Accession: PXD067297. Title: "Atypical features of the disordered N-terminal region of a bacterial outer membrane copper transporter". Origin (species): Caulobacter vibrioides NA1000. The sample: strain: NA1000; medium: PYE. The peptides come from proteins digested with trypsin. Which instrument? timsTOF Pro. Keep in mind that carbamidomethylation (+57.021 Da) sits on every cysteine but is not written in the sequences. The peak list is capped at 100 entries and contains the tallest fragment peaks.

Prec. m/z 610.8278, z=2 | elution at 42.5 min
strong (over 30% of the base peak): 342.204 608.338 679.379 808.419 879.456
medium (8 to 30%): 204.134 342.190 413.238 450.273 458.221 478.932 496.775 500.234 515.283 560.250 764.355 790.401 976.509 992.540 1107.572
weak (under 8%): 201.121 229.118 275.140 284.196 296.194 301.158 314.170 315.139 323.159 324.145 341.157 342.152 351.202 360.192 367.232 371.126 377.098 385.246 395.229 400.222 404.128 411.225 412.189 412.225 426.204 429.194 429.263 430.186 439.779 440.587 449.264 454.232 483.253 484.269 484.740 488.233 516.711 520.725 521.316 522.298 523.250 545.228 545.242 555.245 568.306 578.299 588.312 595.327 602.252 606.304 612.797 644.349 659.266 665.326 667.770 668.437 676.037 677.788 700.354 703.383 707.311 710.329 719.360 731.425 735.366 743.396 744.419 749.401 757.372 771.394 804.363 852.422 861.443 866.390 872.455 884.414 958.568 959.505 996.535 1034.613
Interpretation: LDIAEASAVFGK
Posterior probability: 99%
Alternative assignments: none found
Elemental formula: C55H89N13O18
Error: -3.1 ppm
Intensity explained: 55%
Bond coverage: 10 of 11
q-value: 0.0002
Taxon: Caulobacter vibrioides
Precursor neutral mass: 1219.641 Da
Specificity: one end was not made by the enzyme
Order taken from the database: G11-K12
Peak identities: 201.121 = a2 | 204.134 = y2 | 229.118 = b2 | 314.170 = int(IAE) | 342.204 = b3 | 351.202 = y3 | 385.246 = a4 | 395.229 = b4-H2O | 413.238 = b4 | 450.273 = y4 | 496.775 = y10 2+ | 521.316 = y5 | 608.338 = y6 | 679.379 = y7 | 700.354 = b7 | 743.396 = a8 | 771.394 = b8 | 790.401 = y8-H2O | 808.419 = y8 | 861.443 = y9-H2O | 879.456 = y9 | 992.540 = y10 | 1107.572 = y11